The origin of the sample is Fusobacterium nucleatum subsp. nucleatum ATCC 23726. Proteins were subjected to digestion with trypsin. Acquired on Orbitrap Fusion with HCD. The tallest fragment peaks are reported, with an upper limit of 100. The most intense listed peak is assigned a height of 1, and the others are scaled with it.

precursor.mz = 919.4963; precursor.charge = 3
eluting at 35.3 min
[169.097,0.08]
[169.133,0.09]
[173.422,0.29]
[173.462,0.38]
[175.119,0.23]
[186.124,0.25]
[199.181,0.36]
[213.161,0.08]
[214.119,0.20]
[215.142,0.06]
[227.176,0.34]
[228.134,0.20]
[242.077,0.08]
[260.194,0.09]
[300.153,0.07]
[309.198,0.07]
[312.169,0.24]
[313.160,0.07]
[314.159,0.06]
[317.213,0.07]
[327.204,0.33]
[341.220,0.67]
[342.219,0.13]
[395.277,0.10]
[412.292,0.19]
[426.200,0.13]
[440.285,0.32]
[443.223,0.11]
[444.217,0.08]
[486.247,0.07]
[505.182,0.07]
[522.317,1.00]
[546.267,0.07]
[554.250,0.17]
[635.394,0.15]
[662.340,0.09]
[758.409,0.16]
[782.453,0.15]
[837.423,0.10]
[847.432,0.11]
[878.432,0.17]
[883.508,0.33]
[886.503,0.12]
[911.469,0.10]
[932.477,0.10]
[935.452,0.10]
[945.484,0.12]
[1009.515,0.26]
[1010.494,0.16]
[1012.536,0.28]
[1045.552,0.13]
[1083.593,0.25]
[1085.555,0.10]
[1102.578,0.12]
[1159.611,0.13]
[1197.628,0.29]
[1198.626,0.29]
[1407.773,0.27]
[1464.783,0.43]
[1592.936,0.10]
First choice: ILNVLGEPVDNQGPLNAETFLPIHR (0.50); else ILNVLGEPVDNQGPINAETFLPIHR (0.50)
Observed mass: 2755.467 Da
Ion assignments (top candidate):
- y1, 175.119
- internal-NV-CO, 186.124
- a2, 199.181
- internal-VL, 213.161
- internal-NV, 214.119
- b2, 227.176
- internal-LN, 228.134
- internal-LGE, 300.153
- internal-LNV, 327.204
- b3, 341.220
- a4, 412.292
- internal-PVDN, 426.200
- b4, 440.285
- y4, 522.317
- y5, 635.394
- y6, 782.453
- y7, 883.508
- y16++, 911.469
- y18++, 1009.515
- y9, 1083.593
- y20++, 1102.578
- y10, 1197.628
- y10 isotope, 1198.626
- y12, 1407.773
- y13, 1464.783